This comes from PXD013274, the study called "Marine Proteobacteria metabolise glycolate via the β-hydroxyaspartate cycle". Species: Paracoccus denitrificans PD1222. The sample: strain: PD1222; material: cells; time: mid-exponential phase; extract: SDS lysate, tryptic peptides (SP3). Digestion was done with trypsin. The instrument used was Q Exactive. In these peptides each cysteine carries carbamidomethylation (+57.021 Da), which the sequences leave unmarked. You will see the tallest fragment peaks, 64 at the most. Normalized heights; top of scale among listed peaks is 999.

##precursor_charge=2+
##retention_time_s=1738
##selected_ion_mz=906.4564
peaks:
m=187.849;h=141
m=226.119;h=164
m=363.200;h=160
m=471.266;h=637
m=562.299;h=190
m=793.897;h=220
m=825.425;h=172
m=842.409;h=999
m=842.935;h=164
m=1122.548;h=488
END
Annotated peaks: y4 (471.266); y8 (825.425); y11 (1122.548); y17++ (793.897); b3 (226.119); int. APPP (363.200)
Peptide: GAPPPAGAAPEAPAADAPQR (60%)
Neutral mass: 1810.898 Da